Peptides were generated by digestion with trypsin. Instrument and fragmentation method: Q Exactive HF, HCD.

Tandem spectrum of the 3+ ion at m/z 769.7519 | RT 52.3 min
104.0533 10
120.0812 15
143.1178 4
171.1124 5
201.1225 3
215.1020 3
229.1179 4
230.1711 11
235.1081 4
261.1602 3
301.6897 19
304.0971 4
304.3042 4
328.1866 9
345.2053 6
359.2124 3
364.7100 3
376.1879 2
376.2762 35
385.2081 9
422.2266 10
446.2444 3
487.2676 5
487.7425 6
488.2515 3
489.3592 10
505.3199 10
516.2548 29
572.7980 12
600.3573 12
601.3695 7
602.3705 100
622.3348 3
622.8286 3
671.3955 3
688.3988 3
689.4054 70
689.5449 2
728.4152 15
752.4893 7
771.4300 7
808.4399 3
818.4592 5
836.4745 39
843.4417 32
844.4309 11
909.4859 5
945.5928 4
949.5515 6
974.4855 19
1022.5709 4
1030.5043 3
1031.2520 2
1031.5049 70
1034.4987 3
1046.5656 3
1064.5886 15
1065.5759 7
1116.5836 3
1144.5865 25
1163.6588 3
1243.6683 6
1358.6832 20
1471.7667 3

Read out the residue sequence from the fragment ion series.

The precursor sits at m/z 769.7519 with charge 3+, so the neutral mass is 2306.234 Da.

y ladder, read from the C-terminal end, beginning with water plus a proton (19.018):
y1 376.2762: +357.2584 = K(+229.16)
y2 505.3199: +129.0437 = E
y3 602.3705: +97.0506 = P
y4 689.4054: +87.0349 = S
y5 836.4745: +147.0691 = F
y6 949.5515: +113.0770 = L/I
y7 1064.5886: +115.0371 = D
y8 1163.6588: +99.0702 = V
Gap between the last y ion and the whole peptide (MH+): 1143.58 = an unassigned stretch

Stepping through the b ions from the N-terminus, beginning from a proton (1.007):
b1 359.2124: +358.2051 = E with the terminal +229.16
b2 487.2676: +128.0552 = Q
b3 600.3573: +113.0897 = L/I
b4 728.4152: +128.0579 = Q
b5 843.4417: +115.0265 = D
b6 974.4855: +131.0438 = M
b7 1031.5049: +57.0194 = G
b8 1144.5865: +113.0816 = L/I
b9 1243.6683: +99.0818 = V
b10 1358.6832: +115.0149 = D
b11 1471.7667: +113.0835 = L/I

Result: (tmt)-EQLQDMGLVDLFSPEK(tmt), 2306.223 Da (calculated). The masses do not tell L from I, so that choice is not read from the ladders.

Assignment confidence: very high
What each peak is:
y3: 602.3705
b7: 1031.5049
y4: 689.4054
y5: 836.4745
y1: 376.2762
b5: 843.4417
b8: 1144.5865
b10: 1358.6832
b6: 974.4855
y3^2+: 301.6897
b4: 728.4152
y7: 1064.5886
imm. F: 120.0812
b3: 600.3573
whole tag: 230.1711
y2: 505.3199
imm. M: 104.0533
internal-GLVD: 385.2081
internal-LVD: 328.1866
b9: 1243.6683
y4^2+: 345.2053
y6: 949.5515
internal-GL: 171.1124
b2: 487.2676
y5-18: 818.4592
internal-DMG: 304.0971
internal-FS: 235.1081
internal-GL-28: 143.1178
internal-DL: 229.1179
y8: 1163.6588
b11: 1471.7667
y4-18: 671.3955
internal-VD: 215.1020
y7-18: 1046.5656
internal-DL-28: 201.1225
b1: 359.2124
internal-LF: 261.1602
internal-DLF: 376.1879
Looks chimeric with: (tmt)-TYTVNTLQTLTNQLLK(tmt) (3+, m/z 770.46): y2 489.3592, b5 808.4399, b6 909.4859, y6 945.5928, b7 1022.5709